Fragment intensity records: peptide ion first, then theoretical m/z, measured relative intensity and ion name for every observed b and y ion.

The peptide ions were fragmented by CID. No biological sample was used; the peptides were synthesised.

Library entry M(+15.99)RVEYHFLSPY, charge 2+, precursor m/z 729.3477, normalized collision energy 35
279.134 65 y2
348.163 3 b5 2+
366.166 27 y3
382.192 2 y6 2+
403.212 4 b3
416.692 30 b6 2+
463.724 2 y7 2+
479.250 3 y4
490.226 44 b7 2+
528.245 2 y8 2+
532.255 20 b4
546.768 39 b8 2+
577.779 6 y9 2+
590.284 100 b9 2+
626.318 9 y5
638.811 10 b10 2+
655.830 26 y10 2+
695.318 18 b5
763.377 8 y6
832.377 33 b6
926.441 9 y7
979.445 27 b7
1055.483 2 y8
1092.530 67 b8
1154.552 1 y9
1179.562 91 b9
1310.653 2 y10

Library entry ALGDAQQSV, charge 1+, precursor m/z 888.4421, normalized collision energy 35
333.177 6 y3
357.177 10 b4
428.214 10 b5
461.235 10 y4
532.273 9 y5
556.273 49 b6
647.299 3 y6
684.331 100 b7
704.321 35 y7
771.363 85 b8
817.405 4 y8

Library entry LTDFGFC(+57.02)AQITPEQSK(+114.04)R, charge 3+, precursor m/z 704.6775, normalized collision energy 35
215.139 3 b2
316.677 1 y4 2+
330.166 7 b3
417.257 1 y2
429.725 26 y6 2+
477.234 5 b4
480.249 13 y7 2+
504.289 3 y3
534.256 4 b5
536.791 3 y8 2+
600.820 5 y9 2+
632.347 6 y4
636.339 7 y10 2+
681.324 11 b6
716.354 7 y11 2+
761.390 5 y5
789.888 10 y12 2+
818.399 29 y13 2+
841.355 3 b7
858.443 44 y6
891.933 17 y14 2+
912.392 3 b8
949.447 100 y15 2+
959.490 13 y7
969.457 1 b16 2+
999.971 12 y16 2+
1040.451 9 b9
1072.575 3 y8
1153.535 3 b10
1254.582 3 b11

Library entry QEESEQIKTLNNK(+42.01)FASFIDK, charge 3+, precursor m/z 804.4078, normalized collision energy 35
258.108 2 b2
262.140 4 y2
375.224 5 y3
387.151 2 b3
474.183 1 b4
499.271 3 y8 2+
522.292 8 y4
556.293 5 y9 2+
603.226 2 b5
609.324 18 y5
613.314 8 y10 2+
650.823 2 b11 2+
669.856 3 y11 2+
680.361 28 y6
707.844 3 b12 2+
720.380 7 y12 2+
731.284 2 b6
784.428 100 y13 2+
792.897 99 b13 2+
827.430 69 y7
840.970 25 y14 2+
844.368 5 b7
866.431 2 b14 2+
901.950 1 b15 2+
904.999 26 y15 2+
945.466 1 b16 2+
969.520 13 y16 2+
972.463 1 b8
997.535 11 y8
1013.036 27 y17 2+
1019.000 2 b17 2+
1073.511 2 b9
1075.542 3 b18 2+
1077.557 42 y18 2+
1111.578 11 y9
1133.055 9 b19 2+
1142.079 2 y19 2+
1186.595 2 b10
1225.621 17 y10
1338.705 3 y11
1414.681 5 b12
1439.753 5 y12

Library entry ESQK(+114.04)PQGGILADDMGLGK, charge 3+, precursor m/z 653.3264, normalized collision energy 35
204.134 6 y2
310.657 2 y6 2+
317.218 4 y3
342.669 2 b5 2+
345.140 3 b3
374.240 10 y4
403.689 5 y8 2+
406.698 1 b6 2+
435.209 1 b7 2+
460.231 41 y9 2+
463.720 4 b8 2+
505.280 6 y5
516.773 6 y10 2+
520.262 33 b9 2+
545.284 5 y11 2+
573.795 6 y12 2+
576.804 29 b10 2+
587.278 16 b4
612.323 29 b11 2+
620.307 15 y6
637.824 11 y13 2+
669.836 3 b12 2+
684.331 3 b5
686.350 72 y14 2+
727.350 5 b13 2+
735.334 63 y7
792.870 9 b14 2+
806.371 100 y8
807.419 70 y15 2+
812.390 17 b6
821.380 3 b15 2+
869.411 18 b7
871.449 8 y16 2+
877.923 20 b16 2+
906.433 5 b17 2+
914.965 5 y17 2+
919.455 65 y9
926.433 3 b8
1032.539 3 y10
1039.517 6 b9
1089.561 1 y11
1146.582 3 y12

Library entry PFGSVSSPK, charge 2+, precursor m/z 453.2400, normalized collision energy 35
244.166 4 y2
245.128 19 b2
302.150 4 b3
331.198 3 y3
389.182 2 b4
404.714 1 y8 2+
418.230 5 y4
488.250 2 b5
517.298 5 y5
604.330 6 y6
661.352 100 y7
662.314 30 b7
808.420 31 y8

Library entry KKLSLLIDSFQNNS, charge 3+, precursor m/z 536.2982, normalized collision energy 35
220.093 2 y2
229.160 2 b4 2+
334.136 3 y3
342.244 14 b6 2+
398.786 55 b7 2+
456.300 45 b8 2+
457.313 5 b4
462.194 3 y4
499.816 16 b9 2+
570.397 3 b5
573.350 28 b10 2+
637.379 30 b11 2+
683.481 14 b6
694.401 44 b12 2+
696.295 5 y6
739.896 2 y13 2+
751.422 100 b13 2+
796.565 6 b7
811.322 8 y7
924.406 2 y8

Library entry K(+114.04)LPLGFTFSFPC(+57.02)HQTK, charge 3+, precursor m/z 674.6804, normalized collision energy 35
356.229 15 b2
376.219 1 y3
385.684 5 y6 2+
459.219 2 y7 2+
502.735 2 y8 2+
513.278 1 y4
553.306 1 b9 2+
566.366 1 b4
576.269 3 y9 2+
623.388 1 b5
626.793 4 y10 2+
700.327 1 y11 2+
728.838 4 y12 2+
770.456 23 b6
785.380 2 y13 2+
823.911 2 b13 2+
833.906 100 y14 2+
871.504 3 b7
887.940 2 b14 2+
890.448 4 y15 2+
917.430 4 y7
938.464 2 b15 2+
1004.462 5 y8
1105.604 1 b9
1151.530 1 y9
1252.578 2 y10

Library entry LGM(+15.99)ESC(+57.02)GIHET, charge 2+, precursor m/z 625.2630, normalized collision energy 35
249.108 4 y2
318.148 7 b3
386.167 42 y3
402.171 2 y7 2+
447.191 11 b4
466.693 2 y8 2+
499.251 8 y4
501.213 8 b9 2+
534.223 19 b5
540.210 54 y9 2+
556.273 48 y5
565.734 100 b10 2+
568.721 26 y10 2+
694.253 8 b6
716.303 25 y6
751.275 7 b7
803.335 42 y7
864.359 33 b8
932.378 29 y8
1001.418 13 b9
1079.413 3 y9
1130.460 1 b10
1136.435 7 y10

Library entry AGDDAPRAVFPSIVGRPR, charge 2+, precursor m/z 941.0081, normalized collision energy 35
527.210 3 b6
683.311 21 b7
726.433 8 y13 2+
727.375 6 b15 2+
754.348 30 b8
761.952 100 y14 2+
805.426 11 b16 2+
819.465 80 y15 2+
853.416 11 b9
876.979 3 y16 2+
881.532 6 y8
1000.485 3 b10
1028.600 1 y9
1198.705 4 y11
1609.844 1 b16